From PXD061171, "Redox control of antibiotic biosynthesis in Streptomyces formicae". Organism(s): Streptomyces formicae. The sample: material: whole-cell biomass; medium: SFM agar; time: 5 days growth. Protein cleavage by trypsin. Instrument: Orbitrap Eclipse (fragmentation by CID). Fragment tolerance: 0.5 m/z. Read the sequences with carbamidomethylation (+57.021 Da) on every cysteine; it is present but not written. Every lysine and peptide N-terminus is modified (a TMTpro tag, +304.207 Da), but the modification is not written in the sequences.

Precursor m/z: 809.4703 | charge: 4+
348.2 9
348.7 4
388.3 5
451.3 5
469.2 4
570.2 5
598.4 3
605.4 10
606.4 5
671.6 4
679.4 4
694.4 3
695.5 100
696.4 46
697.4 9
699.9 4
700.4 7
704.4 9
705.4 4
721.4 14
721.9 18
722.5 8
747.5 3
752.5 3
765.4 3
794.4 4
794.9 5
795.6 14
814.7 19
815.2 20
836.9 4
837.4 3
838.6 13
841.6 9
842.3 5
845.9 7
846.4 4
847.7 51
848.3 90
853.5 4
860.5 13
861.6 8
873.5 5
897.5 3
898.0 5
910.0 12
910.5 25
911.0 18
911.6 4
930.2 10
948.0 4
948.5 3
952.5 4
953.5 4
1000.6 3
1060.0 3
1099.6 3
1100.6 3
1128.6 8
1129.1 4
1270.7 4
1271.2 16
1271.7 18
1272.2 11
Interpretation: VTLELPADGQLFTFGDKVPFK
Chance of being right: 99%
PTMs: only the fixed ones | Formula: C134[13C]21H243N27[15N]6O40 | Theoretical neutral mass: 3233.8522 Da | Precursor error: -0.0 ppm | Share of listed intensity explained: 35% | Backbone bonds with an ion: 8 of 20 | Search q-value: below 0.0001 | Protein: Cytochrome (KY5_6931, A0A291QJP6) | Precursor neutral mass: 3233.852 Da
Matched peaks:
451.3  y1
598.4  y2
695.5  y3
348.2  y3++
671.6  y6++
897.5  y10++
911.0  y19+++
747.5  b4
860.5  b5
721.9  b11++
1271.2  b18++
910.0  b14-H2O++
696.4  y3 isotope
861.6  b5 isotope